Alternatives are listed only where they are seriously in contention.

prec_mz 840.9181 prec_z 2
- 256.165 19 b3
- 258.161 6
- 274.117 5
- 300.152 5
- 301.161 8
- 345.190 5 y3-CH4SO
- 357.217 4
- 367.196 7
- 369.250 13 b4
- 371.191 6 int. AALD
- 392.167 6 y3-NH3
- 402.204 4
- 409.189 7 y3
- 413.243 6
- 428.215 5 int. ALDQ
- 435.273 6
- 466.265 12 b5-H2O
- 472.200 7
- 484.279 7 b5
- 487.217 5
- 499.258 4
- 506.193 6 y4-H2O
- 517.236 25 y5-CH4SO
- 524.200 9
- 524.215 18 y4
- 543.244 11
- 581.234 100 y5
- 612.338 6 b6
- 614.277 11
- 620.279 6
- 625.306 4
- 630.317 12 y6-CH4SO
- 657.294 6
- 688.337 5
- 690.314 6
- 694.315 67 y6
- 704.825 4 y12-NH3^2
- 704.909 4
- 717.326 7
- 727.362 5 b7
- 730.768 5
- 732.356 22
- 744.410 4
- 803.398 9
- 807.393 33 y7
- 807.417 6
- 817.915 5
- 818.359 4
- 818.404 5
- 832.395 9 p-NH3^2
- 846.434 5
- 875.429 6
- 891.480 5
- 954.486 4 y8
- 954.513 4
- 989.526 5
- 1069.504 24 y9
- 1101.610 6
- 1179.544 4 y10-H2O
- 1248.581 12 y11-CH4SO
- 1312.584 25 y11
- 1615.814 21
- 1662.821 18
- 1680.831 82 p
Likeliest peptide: LAALDQDFLLGDSM[Oxidation]R
Confidence in the match: 99%
Modified residues: oxidation on M14
Formula: C72H117N19O25S
Bond coverage: 10 of 14
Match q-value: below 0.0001
Neutral mass: 1679.822 Da

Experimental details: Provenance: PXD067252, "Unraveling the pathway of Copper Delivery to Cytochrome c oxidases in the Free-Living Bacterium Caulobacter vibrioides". Taxonomy: Caulobacter vibrioides NA1000. Recorded for this sample: strain: NA1000; material: whole cells. The digest was prepared with trypsin. Instrument: timsTOF Pro.